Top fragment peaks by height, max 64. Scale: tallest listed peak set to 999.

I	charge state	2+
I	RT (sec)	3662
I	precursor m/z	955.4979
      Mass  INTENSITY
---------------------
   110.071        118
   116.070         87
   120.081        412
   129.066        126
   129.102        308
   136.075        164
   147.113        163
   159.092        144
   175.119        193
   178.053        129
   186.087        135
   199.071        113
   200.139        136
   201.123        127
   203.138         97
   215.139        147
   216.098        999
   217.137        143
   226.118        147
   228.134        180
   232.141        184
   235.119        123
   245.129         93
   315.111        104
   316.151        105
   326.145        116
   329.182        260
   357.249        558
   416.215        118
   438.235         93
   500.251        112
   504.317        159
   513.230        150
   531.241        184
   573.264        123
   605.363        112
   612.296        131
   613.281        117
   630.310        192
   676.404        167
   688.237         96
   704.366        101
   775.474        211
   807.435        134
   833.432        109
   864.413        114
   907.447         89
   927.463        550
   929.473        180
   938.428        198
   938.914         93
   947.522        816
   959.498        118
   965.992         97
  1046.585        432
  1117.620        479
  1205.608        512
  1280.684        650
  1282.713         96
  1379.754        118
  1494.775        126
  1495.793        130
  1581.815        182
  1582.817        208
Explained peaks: {"120.081": "imm. F", "129.102": "y1-18", "136.075": "imm. Y", "147.113": "y1", "199.071": "b2-17", "200.139": "NL-28 internal", "201.123": "LS internal", "216.098": "b2", "228.134": "NL internal", "245.129": "FP internal", "316.151": "LSD internal", "329.182": "b3", "357.249": "y3", "416.215": "b4", "504.317": "y4", "513.230": "b5-18", "531.241": "b5", "605.363": "y5", "612.296": "b6-18", "613.281": "b6-17", "630.310": "b6", "676.404": "y6", "775.474": "y7", "864.413": "b8", "947.522": "y9", "1046.585": "y10", "1117.620": "y11", "1280.684": "y12", "1379.754": "y13", "1494.775": "y14", "1581.815": "y15", "1582.817": "y15 isotope"}
ID: TNLSDVYAVGDVATFPLK
Assignment confidence: very strong
PTMs: none; Formula: C87H136N20O28; Calculated mass: 1908.9833 Da; Share of listed intensity explained: 63%; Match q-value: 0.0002

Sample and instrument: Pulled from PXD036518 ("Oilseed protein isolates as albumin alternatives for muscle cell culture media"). Sample conditions: organism: Glycine max; material: soybean protein isolate; extract: alkaline extraction, acid precipitation, soluble at pH 7.2, ultrafiltration 3 kDa. Digest: trypsin. Instrument used: Orbitrap Exploris 480. Fragmentation used: HCD.